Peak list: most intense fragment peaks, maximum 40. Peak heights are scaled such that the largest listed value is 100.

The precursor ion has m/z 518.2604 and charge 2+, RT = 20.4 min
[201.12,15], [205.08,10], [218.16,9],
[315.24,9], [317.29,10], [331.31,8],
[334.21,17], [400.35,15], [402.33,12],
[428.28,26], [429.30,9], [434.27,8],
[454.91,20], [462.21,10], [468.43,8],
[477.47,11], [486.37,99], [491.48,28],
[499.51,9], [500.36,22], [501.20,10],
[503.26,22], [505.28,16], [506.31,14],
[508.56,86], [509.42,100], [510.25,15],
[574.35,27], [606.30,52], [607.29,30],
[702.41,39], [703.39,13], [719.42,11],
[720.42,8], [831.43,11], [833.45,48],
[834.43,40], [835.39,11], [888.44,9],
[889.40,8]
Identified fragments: 218.16: y(2) +AK; 331.31: y(3) +L; 402.33: y(4) +A; 503.26: y(5) +T; 574.35: y(6) +A; 702.41: y(7) +Q; 831.43: y(8) +E; 888.44: y(9) +G; 205.08: b(2) +M(+15.99)G; 334.21: b(3) +E; 462.21: b(4) +Q; 201.12: y(2)-NH3; 434.27: a(4); 509.42: prec-H2O 2+; 703.39: y(7) isotope
Peptide: M(+15.99)GEQATALAK [firm, 99%]
Monoisotopic mass: 1034.5066 Da; Precursor mass error: -0.4 ppm; Share of listed intensity explained: 33%; Cleavages seen: 8 of 9; Order not shown by the fragments: A9-K10

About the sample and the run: The specimen is from Magallana gigas. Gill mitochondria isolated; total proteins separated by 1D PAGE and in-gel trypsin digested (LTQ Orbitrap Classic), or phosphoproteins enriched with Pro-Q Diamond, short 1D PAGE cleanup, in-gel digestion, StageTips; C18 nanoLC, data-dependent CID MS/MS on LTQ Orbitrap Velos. Recorded for this sample: material: gill mitochondria; extract: phosphoprotein-enriched mitochondrial proteins. Digest: trypsin. MS2 fragmentation method: CID. Expect fragment mass errors of up to 0.5 m/z.